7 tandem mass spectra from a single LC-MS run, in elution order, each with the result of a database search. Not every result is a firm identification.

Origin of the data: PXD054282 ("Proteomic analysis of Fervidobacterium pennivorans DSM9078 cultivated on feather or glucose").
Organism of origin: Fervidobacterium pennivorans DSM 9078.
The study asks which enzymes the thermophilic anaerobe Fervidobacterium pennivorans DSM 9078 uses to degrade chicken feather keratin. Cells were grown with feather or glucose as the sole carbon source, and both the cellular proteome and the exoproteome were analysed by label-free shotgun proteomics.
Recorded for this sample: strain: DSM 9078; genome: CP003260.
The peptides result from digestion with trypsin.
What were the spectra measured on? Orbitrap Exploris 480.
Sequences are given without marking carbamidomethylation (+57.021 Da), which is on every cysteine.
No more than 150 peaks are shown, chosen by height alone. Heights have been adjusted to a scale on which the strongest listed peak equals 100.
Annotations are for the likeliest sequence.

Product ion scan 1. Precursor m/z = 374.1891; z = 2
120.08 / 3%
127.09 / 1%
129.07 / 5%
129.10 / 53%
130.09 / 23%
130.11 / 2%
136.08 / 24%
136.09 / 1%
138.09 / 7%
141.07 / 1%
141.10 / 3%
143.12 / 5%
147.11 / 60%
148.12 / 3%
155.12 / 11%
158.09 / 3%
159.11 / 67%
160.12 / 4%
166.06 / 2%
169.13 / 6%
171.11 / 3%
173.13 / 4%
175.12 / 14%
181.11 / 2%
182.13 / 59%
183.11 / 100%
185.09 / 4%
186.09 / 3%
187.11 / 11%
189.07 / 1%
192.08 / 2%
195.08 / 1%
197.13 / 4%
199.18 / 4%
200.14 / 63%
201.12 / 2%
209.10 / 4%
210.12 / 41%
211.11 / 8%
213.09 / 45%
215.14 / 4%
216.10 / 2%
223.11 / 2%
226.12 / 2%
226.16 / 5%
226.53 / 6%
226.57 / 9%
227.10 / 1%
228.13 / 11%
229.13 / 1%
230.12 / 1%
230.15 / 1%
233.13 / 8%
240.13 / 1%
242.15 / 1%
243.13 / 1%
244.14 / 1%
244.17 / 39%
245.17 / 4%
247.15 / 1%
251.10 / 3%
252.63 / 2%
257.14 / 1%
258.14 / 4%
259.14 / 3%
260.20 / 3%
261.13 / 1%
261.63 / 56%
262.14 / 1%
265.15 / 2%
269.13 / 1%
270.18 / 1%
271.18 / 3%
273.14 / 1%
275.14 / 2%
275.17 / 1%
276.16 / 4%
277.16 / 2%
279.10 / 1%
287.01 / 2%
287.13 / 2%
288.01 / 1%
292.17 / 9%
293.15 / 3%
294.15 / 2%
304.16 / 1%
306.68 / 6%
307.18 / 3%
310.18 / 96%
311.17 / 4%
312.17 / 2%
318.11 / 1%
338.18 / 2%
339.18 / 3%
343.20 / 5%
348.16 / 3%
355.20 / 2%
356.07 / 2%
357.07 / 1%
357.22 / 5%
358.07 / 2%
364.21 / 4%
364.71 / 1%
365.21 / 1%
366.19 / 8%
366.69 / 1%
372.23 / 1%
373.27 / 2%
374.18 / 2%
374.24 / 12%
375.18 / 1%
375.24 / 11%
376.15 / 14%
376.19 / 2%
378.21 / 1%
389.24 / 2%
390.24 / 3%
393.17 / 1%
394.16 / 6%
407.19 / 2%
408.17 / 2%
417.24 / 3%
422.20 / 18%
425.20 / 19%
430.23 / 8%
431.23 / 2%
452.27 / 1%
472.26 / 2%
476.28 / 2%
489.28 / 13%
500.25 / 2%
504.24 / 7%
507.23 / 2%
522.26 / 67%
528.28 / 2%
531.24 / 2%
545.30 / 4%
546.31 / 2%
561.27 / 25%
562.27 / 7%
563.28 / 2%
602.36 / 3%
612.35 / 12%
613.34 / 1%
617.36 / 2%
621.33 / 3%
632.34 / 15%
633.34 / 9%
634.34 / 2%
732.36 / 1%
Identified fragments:
- y1 +K, 147.11
- y2 +P, 244.17
- y4 +GE, 430.23
- y5 +M, 561.27
- b2 +SV, 187.11
- y1-H2O, 129.10
- y1-NH3, 130.09
- y2-H2O, 226.16
- y3-H2O, 355.20
- a2, 159.11
- y1-H2O 13C, 130.11
- y1 13C, 148.12
- a2 13C, 160.12
- y2 13C, 245.17
- y4 13C, 431.23
- y5 13C, 562.27
- y5 13C2, 563.28
First choice: SVMGEPK - 30%

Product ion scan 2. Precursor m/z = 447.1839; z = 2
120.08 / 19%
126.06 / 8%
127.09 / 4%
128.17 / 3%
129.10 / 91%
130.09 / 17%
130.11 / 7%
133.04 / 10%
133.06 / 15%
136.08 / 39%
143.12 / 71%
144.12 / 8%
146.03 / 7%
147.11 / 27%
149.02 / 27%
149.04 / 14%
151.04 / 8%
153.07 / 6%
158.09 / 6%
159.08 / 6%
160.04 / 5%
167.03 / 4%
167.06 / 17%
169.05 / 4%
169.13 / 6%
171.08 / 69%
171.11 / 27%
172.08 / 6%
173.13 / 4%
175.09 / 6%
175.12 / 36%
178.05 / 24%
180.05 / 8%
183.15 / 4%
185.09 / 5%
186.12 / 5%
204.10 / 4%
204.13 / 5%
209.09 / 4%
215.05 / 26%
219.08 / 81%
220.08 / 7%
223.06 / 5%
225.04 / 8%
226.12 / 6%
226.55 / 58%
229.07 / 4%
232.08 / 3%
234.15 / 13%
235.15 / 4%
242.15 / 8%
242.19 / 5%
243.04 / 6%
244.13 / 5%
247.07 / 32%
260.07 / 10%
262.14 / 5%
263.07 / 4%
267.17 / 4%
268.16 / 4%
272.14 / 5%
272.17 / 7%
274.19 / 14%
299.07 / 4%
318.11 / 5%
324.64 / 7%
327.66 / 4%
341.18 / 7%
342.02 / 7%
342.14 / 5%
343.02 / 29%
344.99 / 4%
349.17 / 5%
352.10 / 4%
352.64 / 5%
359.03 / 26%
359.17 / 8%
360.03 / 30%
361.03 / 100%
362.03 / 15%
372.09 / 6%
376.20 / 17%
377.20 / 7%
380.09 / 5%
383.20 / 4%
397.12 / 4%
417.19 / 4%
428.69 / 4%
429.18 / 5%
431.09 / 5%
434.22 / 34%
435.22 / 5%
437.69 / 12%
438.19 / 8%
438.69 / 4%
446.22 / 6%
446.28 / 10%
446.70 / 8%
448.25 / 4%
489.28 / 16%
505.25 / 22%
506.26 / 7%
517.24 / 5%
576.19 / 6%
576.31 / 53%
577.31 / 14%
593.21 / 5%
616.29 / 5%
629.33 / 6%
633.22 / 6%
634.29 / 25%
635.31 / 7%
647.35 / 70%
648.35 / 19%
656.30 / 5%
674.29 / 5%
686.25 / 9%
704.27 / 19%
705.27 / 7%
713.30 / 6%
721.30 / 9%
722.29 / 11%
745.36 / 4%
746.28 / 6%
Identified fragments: none made
First choice: not identified

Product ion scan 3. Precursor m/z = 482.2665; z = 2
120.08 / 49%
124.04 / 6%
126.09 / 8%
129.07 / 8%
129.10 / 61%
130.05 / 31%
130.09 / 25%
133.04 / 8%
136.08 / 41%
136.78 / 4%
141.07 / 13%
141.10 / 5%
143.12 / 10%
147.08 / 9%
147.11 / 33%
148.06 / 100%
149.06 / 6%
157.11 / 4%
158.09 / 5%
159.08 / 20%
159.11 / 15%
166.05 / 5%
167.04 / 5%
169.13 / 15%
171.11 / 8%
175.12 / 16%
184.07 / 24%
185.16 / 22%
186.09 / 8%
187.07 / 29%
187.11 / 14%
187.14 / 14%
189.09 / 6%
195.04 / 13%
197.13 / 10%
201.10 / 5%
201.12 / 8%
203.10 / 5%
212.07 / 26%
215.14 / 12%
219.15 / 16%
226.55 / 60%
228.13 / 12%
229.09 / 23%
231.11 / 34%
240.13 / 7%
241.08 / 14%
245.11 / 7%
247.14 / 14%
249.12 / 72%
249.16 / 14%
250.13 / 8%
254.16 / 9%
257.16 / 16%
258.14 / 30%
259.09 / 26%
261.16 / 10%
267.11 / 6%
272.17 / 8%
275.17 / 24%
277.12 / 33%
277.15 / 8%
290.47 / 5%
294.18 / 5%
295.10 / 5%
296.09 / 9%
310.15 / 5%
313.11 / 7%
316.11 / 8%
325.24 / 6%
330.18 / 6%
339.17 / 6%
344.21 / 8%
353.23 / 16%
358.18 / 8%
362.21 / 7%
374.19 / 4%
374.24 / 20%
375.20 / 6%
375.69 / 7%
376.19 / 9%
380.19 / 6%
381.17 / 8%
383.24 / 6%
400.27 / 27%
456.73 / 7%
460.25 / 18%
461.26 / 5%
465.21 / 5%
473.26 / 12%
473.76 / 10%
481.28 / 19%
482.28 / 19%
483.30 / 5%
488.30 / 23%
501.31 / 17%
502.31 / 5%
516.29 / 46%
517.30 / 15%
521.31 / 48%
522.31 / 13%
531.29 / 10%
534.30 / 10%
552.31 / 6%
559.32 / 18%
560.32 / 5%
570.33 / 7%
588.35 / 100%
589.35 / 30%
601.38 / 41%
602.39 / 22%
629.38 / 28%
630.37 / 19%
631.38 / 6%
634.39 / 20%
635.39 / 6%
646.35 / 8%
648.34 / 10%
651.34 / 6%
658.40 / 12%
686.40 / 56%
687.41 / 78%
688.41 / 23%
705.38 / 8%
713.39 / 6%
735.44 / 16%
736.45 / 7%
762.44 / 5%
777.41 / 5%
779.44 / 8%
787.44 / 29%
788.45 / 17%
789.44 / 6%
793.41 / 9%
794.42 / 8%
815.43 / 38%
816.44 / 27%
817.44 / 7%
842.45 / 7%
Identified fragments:
- y1 +K, 147.11
- y2 +Q, 275.17
- y3 +V, 374.24
- y4 +F, 521.31
- y4^2, 261.16
- y5 +I, 634.39
- y6 +T, 735.44
- b2 +NN, 229.09
- y1-H2O, 129.10
- y1-NH3, 130.09
- y2-H2O, 257.16
- y2-NH3, 258.14
- b2-NH3, 212.07
- b3-NH3, 313.11
- a2, 201.10
- prec-H2O^2, 473.26
- immonium F, 120.08
- prec-H2O^2 13C, 473.76
- y4 13C, 522.31
- y5 13C, 635.39
First choice: NNTIFVQK - 95%
Mods: none | Elemental formula: C43H70N12O13 | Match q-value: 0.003 | Protein: Cellobiose phosphorylase (Ferpe_0816, H9UBN9)

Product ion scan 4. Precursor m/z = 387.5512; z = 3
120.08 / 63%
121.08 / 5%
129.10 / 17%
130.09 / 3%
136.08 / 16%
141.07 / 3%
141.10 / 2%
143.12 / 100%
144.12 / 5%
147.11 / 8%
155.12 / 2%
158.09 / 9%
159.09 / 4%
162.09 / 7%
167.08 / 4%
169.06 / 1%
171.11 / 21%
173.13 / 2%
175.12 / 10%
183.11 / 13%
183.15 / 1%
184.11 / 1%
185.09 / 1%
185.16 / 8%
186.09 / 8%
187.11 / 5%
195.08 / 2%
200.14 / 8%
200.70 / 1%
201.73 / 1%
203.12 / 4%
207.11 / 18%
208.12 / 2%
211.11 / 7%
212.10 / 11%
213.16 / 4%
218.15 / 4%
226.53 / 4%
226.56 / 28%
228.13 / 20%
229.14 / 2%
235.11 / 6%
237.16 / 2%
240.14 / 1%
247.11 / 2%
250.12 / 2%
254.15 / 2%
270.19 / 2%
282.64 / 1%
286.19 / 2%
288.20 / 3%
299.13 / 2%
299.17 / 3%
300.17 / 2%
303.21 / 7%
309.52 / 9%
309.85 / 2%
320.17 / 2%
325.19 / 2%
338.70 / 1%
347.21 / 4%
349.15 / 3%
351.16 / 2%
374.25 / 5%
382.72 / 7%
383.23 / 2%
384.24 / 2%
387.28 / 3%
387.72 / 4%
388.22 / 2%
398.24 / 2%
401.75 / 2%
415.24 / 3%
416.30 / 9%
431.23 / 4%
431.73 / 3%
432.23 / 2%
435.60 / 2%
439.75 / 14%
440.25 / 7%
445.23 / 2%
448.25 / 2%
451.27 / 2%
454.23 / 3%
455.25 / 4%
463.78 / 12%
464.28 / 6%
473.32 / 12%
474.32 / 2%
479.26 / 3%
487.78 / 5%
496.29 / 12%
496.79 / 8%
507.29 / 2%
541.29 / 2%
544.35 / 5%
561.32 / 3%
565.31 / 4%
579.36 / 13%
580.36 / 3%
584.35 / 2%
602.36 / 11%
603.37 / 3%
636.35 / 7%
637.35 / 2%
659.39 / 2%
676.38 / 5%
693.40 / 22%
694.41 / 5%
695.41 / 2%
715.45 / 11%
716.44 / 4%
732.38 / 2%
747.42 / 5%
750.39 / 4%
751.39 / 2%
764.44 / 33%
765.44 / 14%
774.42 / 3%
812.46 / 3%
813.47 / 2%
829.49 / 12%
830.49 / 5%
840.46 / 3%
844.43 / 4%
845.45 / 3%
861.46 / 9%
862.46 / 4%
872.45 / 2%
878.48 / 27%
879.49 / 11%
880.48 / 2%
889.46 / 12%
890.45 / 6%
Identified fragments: none made
First choice: no reliable match

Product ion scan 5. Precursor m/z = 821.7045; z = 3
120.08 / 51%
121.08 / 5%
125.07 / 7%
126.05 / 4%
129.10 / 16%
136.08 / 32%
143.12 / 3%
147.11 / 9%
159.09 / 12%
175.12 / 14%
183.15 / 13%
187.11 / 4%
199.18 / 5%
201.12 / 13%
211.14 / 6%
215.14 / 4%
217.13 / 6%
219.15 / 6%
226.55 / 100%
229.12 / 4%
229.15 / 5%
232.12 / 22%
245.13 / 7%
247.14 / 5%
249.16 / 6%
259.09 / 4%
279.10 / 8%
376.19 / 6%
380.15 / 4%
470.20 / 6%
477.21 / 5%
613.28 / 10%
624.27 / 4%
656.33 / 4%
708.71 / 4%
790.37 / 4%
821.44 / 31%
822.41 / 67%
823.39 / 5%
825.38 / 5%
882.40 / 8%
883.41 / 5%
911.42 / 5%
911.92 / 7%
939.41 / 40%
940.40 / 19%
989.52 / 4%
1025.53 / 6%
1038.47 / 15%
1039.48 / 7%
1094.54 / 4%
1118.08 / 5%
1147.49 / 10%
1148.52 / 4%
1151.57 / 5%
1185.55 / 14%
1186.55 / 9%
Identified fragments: none made
First choice: none found

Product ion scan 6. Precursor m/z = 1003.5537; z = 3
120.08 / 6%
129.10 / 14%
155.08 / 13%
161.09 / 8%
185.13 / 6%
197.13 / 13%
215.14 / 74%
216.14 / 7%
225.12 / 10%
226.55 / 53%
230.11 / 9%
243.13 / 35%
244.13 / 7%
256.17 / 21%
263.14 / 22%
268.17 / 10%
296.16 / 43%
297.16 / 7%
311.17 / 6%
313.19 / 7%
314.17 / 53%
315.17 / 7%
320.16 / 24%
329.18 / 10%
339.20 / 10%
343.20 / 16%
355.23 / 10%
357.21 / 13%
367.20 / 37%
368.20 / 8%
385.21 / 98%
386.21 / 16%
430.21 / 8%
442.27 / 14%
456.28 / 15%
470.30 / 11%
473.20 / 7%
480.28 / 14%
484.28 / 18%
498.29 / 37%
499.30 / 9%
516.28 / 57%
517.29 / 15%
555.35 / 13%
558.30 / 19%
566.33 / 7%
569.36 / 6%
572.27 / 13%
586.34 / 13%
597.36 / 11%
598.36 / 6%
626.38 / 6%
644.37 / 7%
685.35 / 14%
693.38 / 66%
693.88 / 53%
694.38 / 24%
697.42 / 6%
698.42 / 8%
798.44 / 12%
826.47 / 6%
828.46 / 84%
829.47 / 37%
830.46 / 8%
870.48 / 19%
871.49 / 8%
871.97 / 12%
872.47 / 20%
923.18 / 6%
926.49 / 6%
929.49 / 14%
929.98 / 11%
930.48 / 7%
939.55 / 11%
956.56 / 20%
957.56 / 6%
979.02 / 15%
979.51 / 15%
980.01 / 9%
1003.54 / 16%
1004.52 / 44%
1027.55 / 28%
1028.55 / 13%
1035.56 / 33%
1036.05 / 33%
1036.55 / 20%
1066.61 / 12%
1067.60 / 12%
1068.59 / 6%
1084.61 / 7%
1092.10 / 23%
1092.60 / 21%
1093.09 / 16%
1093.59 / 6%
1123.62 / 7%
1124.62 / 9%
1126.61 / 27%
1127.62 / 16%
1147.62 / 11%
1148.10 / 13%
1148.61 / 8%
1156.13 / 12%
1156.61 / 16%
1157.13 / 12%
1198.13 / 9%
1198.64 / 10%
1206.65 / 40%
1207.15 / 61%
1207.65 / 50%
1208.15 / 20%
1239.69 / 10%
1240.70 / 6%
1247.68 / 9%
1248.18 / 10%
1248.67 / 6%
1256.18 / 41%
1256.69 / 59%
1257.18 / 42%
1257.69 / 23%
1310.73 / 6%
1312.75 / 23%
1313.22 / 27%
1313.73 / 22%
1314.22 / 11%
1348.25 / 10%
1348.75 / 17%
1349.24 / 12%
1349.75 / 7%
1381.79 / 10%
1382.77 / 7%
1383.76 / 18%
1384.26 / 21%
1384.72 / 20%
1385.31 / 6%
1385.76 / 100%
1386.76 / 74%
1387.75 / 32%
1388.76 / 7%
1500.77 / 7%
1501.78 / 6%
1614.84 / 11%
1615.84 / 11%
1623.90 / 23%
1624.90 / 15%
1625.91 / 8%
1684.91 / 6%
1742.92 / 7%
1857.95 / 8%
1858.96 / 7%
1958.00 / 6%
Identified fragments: none made
First choice: unknown

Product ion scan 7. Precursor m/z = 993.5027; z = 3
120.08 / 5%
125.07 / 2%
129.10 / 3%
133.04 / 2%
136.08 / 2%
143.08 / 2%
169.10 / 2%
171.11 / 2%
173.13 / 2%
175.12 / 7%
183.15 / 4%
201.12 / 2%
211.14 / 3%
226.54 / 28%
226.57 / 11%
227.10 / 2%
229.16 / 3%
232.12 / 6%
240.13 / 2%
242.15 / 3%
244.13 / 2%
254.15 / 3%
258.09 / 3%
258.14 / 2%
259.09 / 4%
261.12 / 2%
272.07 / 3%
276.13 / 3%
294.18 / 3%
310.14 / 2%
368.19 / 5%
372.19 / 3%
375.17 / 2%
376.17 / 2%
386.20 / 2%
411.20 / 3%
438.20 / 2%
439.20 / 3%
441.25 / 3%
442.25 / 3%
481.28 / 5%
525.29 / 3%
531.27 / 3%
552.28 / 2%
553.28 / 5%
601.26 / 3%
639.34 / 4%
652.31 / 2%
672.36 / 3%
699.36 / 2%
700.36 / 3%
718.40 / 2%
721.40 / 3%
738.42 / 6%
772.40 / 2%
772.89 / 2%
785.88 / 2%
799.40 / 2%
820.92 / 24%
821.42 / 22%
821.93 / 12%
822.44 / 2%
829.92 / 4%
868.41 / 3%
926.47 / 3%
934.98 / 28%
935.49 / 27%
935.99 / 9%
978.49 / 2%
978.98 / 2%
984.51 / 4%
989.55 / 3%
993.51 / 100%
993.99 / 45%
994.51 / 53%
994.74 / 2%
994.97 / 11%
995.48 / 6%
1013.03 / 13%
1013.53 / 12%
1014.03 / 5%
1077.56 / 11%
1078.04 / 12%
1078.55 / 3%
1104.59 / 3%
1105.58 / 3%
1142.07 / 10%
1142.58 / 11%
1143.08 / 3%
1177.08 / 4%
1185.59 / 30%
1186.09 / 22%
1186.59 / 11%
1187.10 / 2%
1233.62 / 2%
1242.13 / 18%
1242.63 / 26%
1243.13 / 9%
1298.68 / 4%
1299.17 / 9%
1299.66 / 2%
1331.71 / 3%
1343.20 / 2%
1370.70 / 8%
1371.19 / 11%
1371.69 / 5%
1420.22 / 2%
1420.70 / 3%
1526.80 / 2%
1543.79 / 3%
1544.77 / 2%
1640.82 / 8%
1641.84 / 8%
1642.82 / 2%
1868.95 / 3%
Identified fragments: none made
First choice: none found